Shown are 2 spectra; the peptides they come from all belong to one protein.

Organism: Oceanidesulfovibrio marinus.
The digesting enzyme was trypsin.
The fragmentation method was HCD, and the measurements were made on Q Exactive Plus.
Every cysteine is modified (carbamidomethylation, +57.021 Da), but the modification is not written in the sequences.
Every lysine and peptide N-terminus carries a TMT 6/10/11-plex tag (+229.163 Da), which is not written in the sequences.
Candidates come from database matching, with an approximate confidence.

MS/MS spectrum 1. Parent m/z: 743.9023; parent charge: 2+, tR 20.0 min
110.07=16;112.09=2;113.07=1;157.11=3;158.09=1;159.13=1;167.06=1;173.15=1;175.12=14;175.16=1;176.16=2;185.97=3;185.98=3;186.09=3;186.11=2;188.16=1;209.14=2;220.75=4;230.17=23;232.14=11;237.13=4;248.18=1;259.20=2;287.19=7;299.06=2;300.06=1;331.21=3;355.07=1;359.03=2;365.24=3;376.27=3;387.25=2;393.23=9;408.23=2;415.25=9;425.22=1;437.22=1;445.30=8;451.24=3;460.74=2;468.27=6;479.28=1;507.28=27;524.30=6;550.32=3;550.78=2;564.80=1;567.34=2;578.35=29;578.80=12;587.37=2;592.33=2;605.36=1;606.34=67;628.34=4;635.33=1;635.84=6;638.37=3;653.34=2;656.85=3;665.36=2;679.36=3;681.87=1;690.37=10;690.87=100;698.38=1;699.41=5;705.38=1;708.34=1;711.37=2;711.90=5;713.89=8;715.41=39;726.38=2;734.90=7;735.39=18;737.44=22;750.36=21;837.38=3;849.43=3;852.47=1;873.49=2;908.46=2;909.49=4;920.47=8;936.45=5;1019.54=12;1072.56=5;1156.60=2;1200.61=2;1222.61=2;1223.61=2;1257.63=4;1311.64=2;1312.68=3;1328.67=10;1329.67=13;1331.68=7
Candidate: GQYGDVAVHVGR
Posterior probability: 99%
Fragment annotation: 110.07 is immonium H, 112.09 is immonium R-NH3, 157.11 is y1-H2O, 158.09 is y1-NH3, 175.12 is y1, 230.17 is tag ion, 232.14 is y2, 259.20 is a1, 287.19 is b1, 331.21 is y3, 387.25 is a2, 415.25 is b2, 451.24 is y4-NH3, 468.27 is y4, 550.32 is a3, 567.34 is y5, 578.80 is b9++, 628.34 is b10++, 635.33 is b4, 638.37 is y6, 656.85 is b11++, 734.90 is precursor-H2O++, 735.39 is precursor-NH3++, 737.44 is y7, 750.36 is b5, 849.43 is b6, 852.47 is y8, 909.49 is y9, 920.47 is b7, 1019.54 is b8, 1072.56 is y10, 1156.60 is b9, 1200.61 is y11, 1312.68 is b11

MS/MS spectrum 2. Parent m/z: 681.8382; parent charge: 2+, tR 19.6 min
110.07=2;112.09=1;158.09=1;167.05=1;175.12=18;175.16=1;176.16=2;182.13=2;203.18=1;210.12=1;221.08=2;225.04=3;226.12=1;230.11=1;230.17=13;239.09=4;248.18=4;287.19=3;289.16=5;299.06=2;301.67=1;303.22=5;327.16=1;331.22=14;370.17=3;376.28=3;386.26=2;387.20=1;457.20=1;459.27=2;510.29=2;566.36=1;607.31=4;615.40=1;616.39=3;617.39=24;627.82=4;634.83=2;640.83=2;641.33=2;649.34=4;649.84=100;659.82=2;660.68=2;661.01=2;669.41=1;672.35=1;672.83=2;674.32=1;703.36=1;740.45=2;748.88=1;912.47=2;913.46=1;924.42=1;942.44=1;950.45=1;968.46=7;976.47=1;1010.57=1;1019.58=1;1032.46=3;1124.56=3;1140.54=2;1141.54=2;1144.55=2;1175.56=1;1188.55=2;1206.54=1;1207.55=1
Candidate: TPM(ox)QWSPDR
Posterior probability: 99%
Fragment annotation: 112.09 is immonium R-NH3, 158.09 is y1-NH3, 175.12 is y1, 230.17 is tag ion, 303.22 is a1, 331.22 is b1, 370.17 is y3-NH3, 387.20 is y3, 457.20 is y4-NH3, 649.84 is precursor-CH4SO++, 672.83 is precursor-H2O++, 703.36 is b4, 912.47 is b6-CH4SO, 968.46 is y8-CH4SO, 976.47 is b6, 1032.46 is y8, 1124.56 is b8-CH4SO, 1188.55 is b8

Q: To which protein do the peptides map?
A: maltose alpha-D-glucosyltransferase (treS, A0A6P1ZK20).

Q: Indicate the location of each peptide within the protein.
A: TPMQWSPDR (402-410), GQYGDVAVHVGR (699-710).

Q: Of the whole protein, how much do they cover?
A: 21 out of 1110 residues (2%).